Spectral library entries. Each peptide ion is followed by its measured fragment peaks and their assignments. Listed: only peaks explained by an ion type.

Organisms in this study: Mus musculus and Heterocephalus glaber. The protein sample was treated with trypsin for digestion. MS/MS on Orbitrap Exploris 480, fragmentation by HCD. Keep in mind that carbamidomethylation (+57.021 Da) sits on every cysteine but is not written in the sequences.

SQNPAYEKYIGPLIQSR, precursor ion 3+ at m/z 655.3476
136.0758 / 140 "Y immonium"
169.0972 / 103 "internal-PA"
175.1192 / 46 "y1"
199.0715 / 114 "b2-NH3"
212.1030 / 115 "internal-NP"
216.0983 / 617 "b2"
283.1393 / 61 "internal-NPA"
313.1169 / 90 "b3-NH3"
330.1389 / 118 "b3"
332.1607 / 89 "internal-PAY"
357.2179 / 109 "y6^2"
390.2093 / 132 "y3"
421.2090 / 50 "internal-YEK"
461.2025 / 124 "internal-PAYE"
503.2948 / 165 "y4"
545.6351 / 43 "y14^3"
616.3817 / 107 "y5"
713.4329 / 354 "y6"
733.9072 / 54 "y12^2"
752.3601 / 132 "internal-PAYEKY"
769.4234 / 69 "y13^2"
770.4529 / 999 "y7"
817.9512 / 305 "y14^2"
874.9730 / 139 "y15^2"
883.5366 / 457 "y8"
1046.6045 / 491 "y9"
1174.6963 / 159 "y10"
1303.7443 / 115 "y11"
1466.8123 / 58 "y12"
1467.8188 / 60 "y12 M+1"
Confidence in the match: 99%

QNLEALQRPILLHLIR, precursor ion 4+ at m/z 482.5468
110.0713 / 660 "H immonium"
175.1191 / 277 "y1"
215.1395 / 126 "internal-LE-CO"
225.0986 / 120 "b2-H2O"
226.0820 / 194 "b2-NH3"
243.1352 / 120 "internal-LE"
269.6768 / 541 "y4^2"
288.2025 / 178 "y2"
326.2165 / 182 "y5^2"
339.1676 / 138 "b3-NH3"
401.2871 / 835 "y3"
457.9697 / 261 "y11^3"
478.0439 / 574 "precursor-H2O^4"
478.2944 / 672 "precursor-NH3^4"
524.6669 / 175 "y13^3"
538.3472 / 999 "y4"
565.8780 / 111 "y9^2"
573.3256 / 353 "b10-H2O^2"
651.4362 / 375 "y5"
686.4428 / 617 "y11^2"
721.9709 / 838 "y12^2"
764.5121 / 236 "y6"
777.4857 / 138 "y13-H2O^2"
786.4917 / 599 "y13^2"
974.6508 / 157 "y8"
Confidence in the match: 99%

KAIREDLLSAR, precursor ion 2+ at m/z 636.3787
175.1194 / 41 "y1"
182.1281 / 13 "b2-H2O"
183.1128 / 13 "b2-NH3"
200.1396 / 40 "b2"
299.6879 / 28 "b5^2"
580.3574 / 17 "b5-H2O"
581.3412 / 26 "b5-NH3"
598.3677 / 999 "b5"
713.3934 / 187 "b6"
826.4777 / 213 "b7"
939.5631 / 64 "b8"
Confidence in the match: 98%

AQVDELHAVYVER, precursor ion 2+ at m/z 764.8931
136.0764 / 304 "Y immonium"
200.1035 / 687 "b2"
665.3536 / 426 "y5"
736.3999 / 723 "y6"
873.4581 / 999 "y7"
986.5516 / 343 "y8"
1230.6176 / 520 "y10"
1329.6885 / 368 "y11"
Confidence in the match: 99%

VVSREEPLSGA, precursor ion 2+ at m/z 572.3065
145.0609 / 473 "internal-SG"
147.0770 / 533 "y2"
171.1492 / 464 "a2"
183.1495 / 145 "internal-PL-CO"
199.1441 / 209 "b2"
211.1452 / 154 "internal-PL"
234.1094 / 380 "y3"
399.2110 / 347 "b7^2"
444.2444 / 107 "y5"
672.3683 / 232 "a6"
700.3623 / 999 "b6"
797.4176 / 155 "b7"
882.5074 / 696 "a8"
910.5040 / 859 "b8"
945.4682 / 329 "y9"
969.5439 / 158 "a9"
997.5318 / 265 "b9"
Confidence in the match: 99%